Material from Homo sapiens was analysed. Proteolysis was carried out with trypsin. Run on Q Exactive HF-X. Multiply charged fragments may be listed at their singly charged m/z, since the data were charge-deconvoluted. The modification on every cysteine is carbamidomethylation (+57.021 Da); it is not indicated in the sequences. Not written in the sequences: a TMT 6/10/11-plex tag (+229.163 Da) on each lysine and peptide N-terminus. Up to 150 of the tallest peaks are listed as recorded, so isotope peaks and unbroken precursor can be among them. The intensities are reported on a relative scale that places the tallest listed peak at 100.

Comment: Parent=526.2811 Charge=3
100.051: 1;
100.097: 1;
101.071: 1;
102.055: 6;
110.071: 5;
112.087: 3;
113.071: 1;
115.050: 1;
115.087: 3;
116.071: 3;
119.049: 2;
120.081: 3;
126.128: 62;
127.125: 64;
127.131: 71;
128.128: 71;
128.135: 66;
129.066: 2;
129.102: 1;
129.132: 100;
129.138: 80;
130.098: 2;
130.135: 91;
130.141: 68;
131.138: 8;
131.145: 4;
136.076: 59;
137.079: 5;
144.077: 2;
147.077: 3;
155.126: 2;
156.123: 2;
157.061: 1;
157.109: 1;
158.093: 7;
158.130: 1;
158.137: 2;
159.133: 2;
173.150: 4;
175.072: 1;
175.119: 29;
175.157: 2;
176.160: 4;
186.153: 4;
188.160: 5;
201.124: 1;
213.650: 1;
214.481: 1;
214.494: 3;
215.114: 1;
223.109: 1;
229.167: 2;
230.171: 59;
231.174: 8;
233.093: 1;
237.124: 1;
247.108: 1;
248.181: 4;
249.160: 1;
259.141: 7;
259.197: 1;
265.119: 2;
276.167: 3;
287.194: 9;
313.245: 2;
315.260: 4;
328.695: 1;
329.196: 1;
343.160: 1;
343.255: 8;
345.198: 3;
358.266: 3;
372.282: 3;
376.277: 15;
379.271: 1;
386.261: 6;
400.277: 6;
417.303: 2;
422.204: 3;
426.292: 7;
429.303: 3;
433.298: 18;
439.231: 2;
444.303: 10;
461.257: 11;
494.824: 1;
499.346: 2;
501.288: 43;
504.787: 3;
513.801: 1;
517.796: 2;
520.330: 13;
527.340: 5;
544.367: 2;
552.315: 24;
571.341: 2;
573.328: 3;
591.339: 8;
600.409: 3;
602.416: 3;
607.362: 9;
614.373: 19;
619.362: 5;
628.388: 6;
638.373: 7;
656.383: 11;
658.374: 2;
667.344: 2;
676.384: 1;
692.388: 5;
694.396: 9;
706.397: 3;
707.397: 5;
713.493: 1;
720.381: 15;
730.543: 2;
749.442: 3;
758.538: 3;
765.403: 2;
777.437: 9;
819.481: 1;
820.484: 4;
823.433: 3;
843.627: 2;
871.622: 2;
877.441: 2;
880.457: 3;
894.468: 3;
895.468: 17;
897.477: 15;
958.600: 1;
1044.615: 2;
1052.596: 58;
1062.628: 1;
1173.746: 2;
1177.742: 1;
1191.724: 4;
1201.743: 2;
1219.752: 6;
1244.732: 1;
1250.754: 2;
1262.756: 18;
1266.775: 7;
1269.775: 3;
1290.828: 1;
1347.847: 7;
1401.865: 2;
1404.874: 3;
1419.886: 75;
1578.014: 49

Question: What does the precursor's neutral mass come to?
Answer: Using (m/z − 1.00728) × 3, the mass is 1575.821 Da.

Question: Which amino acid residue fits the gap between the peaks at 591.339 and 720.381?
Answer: Between the peaks lies a gap of 129.042, matching glutamate (E), for which the residue mass is 129.043.

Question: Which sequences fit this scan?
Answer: ITM(ox)EYSSSGK - very high, 99%

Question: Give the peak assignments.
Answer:
ion	m/z
reporter	129.132
reporter	130.135
reporter	129.138
reporter	127.131
reporter	128.128
reporter	130.141
reporter	128.135
reporter	127.125
reporter	126.128
intact tag	230.171
Imm-Y	136.076
y2	433.298
b4	720.381
y1	376.277
y3	520.330
b4-64	656.383
b2	444.303
y5	694.396
y4	607.362
reporter	131.138
intact tag M+1	231.174
b3	591.339
b1	343.255
b2-18	426.292
Imm-E	102.055
a4	692.388
b3-64	527.340
Imm-Y M+1	137.079
reporter	131.145
a1	315.260
b3-18	573.328
y1-18	358.266
y5-18	676.384

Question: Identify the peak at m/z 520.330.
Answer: Ion y3 is the peak at m/z 520.330: the last 3 residues (SGK), charge 1+.

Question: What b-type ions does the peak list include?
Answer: b1, b2, b3 and b4.

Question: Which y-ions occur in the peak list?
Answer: y1, y2, y3, y4 and y5.

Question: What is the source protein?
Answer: G-rich sequence factor 1 (GRSF1, Q12849), residues 429 to 438.